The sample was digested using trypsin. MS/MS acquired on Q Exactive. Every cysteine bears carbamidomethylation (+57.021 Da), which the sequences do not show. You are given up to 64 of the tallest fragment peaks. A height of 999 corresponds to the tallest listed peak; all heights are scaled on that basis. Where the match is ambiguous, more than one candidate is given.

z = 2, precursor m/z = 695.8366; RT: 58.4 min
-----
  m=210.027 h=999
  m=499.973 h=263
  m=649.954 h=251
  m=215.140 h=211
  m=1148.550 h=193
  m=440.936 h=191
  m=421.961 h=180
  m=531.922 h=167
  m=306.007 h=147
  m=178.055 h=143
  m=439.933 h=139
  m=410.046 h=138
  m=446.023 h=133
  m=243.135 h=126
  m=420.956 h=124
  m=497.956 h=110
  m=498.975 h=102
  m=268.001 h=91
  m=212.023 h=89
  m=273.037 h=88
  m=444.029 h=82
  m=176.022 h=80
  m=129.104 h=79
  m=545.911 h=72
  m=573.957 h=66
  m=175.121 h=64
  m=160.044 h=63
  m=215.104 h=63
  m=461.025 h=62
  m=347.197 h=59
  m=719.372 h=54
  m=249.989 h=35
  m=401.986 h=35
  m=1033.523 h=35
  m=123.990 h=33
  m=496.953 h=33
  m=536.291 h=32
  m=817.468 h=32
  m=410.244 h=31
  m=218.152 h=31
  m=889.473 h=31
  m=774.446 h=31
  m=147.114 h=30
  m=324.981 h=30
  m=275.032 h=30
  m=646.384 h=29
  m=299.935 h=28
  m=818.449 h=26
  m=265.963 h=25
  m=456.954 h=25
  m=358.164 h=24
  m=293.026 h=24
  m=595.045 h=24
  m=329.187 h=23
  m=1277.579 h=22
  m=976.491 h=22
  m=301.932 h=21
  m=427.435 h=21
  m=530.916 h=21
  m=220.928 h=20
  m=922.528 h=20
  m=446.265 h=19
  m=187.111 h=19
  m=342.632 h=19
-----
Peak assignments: 147.114 y(1), 218.152 y(2), 347.197 y(3), 446.265 y(4), 646.384 y(6), 774.446 y(7), 889.473 y(8), 976.491 y(9), 1033.523 y(10), 1148.550 y(11), 1277.579 y(12), 243.135 b(2), 358.164 b(3), 129.104 y(1)-H2O, 329.187 y(3)-H2O, 215.140 a(2)
Matches:
1. LEDGSDQSLVEAK (prob. 0.99)
Modified residues: none; Matched intensity: 18%; Bonds covered: 11 of 12; Observed mass: 1389.659 Da